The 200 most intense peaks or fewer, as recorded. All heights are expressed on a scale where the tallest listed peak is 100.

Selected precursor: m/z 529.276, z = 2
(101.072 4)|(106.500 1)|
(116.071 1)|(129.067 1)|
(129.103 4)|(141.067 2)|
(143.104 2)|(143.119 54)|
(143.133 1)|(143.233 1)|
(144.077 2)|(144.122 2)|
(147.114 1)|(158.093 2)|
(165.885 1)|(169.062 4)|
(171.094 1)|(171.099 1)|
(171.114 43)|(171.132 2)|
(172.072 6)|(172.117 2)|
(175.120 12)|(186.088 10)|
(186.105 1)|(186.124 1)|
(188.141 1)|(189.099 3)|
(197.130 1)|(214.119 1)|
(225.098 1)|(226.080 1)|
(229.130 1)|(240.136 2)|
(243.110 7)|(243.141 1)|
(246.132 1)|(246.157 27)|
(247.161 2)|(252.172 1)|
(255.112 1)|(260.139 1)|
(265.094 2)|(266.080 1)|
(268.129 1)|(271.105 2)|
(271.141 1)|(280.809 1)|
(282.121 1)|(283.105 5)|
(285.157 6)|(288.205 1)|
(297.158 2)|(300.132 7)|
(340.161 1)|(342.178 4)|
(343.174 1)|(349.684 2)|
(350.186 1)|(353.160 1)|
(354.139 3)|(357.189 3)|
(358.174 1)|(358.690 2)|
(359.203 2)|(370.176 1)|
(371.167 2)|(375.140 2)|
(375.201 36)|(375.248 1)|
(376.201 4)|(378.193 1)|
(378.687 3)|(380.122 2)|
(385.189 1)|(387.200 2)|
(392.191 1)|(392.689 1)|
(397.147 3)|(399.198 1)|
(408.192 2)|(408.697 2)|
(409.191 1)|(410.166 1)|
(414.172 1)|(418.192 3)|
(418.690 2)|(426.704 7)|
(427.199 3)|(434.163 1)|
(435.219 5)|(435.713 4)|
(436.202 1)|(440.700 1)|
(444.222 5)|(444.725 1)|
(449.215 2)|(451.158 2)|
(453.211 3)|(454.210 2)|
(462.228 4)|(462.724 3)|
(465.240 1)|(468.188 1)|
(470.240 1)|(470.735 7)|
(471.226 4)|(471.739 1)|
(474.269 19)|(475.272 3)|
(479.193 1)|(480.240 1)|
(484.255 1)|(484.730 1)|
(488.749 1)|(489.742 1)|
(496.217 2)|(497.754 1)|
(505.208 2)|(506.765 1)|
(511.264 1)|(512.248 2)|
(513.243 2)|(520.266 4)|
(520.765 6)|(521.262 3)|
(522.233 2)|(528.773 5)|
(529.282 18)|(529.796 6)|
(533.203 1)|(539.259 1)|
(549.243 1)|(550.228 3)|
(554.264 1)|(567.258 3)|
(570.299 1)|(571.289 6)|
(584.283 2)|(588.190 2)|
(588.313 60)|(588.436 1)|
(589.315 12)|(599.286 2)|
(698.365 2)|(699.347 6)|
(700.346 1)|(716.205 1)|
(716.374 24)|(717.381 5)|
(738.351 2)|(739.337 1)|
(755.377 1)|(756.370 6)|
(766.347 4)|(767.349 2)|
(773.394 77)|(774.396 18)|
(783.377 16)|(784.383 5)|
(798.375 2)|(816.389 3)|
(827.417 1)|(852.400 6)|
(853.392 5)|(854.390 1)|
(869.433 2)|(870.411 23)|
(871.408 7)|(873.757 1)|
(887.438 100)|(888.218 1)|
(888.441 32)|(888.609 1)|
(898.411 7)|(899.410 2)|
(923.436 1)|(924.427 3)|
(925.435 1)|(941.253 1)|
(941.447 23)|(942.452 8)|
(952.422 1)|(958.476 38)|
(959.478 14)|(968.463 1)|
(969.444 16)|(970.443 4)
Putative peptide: VANGQNVEAR (prob. 99%)
Elemental formula: C42H72N16O16; Monoisotopic mass: 1056.5312 Da; Backbone bonds with an ion: 9 of 9; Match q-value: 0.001; From protein: 1,3-propanediol dehydrogenase (DEACI_0773, A0A8S0VVU0); Measured neutral mass: 1056.537 Da
Assignments:
mz,ion
101.072,imm Q
143.119,a2
144.077,NG-CO internal
158.093,y1-NH3
171.114,b2
172.072,NG internal
172.117,b2 iso1
175.120,y1
186.088,AN internal
186.124,NV-CO internal
214.119,NV internal
229.130,y2-NH3
243.110,QN internal
246.157,y2
247.161,y2 iso1
268.129,b3-NH3
285.157,b3
300.132,NGQ internal
342.178,b4
349.684,y6-H2O++
350.186,y6-H2O++ iso1
357.189,y3-H2O
358.174,y3-NH3
358.690,y6++
371.167,ANGQ internal
375.201,y3
376.201,y3 iso1
378.193,y7-H2O++
378.687,y7-NH3++
387.200,y7++
399.198,GQNV internal
414.172,NGQN internal
435.219,y8-H2O++
435.713,y8-NH3++
444.222,y8++
444.725,y8++ iso1
453.211,b5-NH3
470.240,b5
470.735,y9-H2O++
471.226,y9-NH3++
474.269,y4
475.272,y4 iso1
520.266,prec-H2O++
520.765,prec-NH3++
521.262,prec-NH3++ iso1
567.258,b6-NH3
570.299,y5-H2O
571.289,y5-NH3
584.283,b6
588.313,y5
589.315,y5 iso1
698.365,y6-H2O
699.347,y6-NH3
700.346,y6-NH3 iso1
716.374,y6
717.381,y6 iso1
755.377,y7-H2O
756.370,y7-NH3
773.394,y7
774.396,y7 iso1
869.433,y8-H2O
870.411,y8-NH3
871.408,y8-NH3 iso1
887.438,y8
888.441,y8 iso1
941.447,y9-NH3
942.452,y9-NH3 iso1
958.476,y9
959.478,y9 iso1

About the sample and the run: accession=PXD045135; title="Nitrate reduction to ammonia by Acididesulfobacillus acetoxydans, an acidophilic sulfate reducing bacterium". This one is from Acididesulfobacillus acetoxydans. Experimental condition: strain: DSM 29876; material: cells; medium: anoxic basal medium with glycerol and yeast extract; time: mid-exponential phase; treatment: nitrate as electron acceptor (20 mM nitrate). Protein cleavage by trypsin. The instrument in this experiment was Orbitrap Exploris 480; ions were fragmented by HCD.